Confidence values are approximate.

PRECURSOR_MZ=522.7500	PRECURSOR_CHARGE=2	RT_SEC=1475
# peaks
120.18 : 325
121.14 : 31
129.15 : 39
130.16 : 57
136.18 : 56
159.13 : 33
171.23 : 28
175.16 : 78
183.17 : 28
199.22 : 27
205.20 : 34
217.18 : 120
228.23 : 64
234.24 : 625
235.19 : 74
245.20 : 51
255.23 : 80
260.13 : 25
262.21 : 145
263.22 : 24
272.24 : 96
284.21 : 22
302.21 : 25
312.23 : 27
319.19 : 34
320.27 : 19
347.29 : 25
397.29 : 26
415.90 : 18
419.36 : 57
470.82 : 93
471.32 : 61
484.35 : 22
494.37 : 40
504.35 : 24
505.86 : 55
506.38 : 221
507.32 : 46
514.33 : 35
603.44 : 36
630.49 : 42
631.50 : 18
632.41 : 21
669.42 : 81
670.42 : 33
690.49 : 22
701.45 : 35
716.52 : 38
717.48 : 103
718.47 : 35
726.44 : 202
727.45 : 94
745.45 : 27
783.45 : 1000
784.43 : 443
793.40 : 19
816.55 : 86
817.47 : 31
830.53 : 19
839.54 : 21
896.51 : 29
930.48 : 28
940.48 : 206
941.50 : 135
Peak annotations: immonium F 120.18; immonium Y 136.18; y1 175.16; a2 234.24; b2-NH3 245.20; y2-NH3 255.23; b2 262.21; y2 272.24; b3-NH3 302.21; b3 319.19; y3 419.36; y4 506.38; y4 13C 507.32; y5 669.42; y5 13C 670.42; y6 726.44; y6 13C 727.45; a7 745.45; y7 783.45; y7 13C 784.43; y8 930.48
Putative IDs:
1. NFGGYSFPR	99%
Mods: none; Formula: C49H65N13O13; Theoretical neutral mass: 1043.4825 Da; Matched intensity: 66%; From protein: succinate dehydrogenase (Nmar_0258, A9A326); Position in protein: 119-127; Taxon: Nitrosopumilus maritimus; Neutral mass: 1043.485 Da

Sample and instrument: Source organism: Nitrosopumilus maritimus SCM1. Sample conditions: strain: SCM1; material: whole cells; medium: trace metal clean medium with 1 mM ammonia. Digestion: trypsin. Instrument for these spectra: Orbitrap Fusion. Fragment tolerance: 0.5 m/z.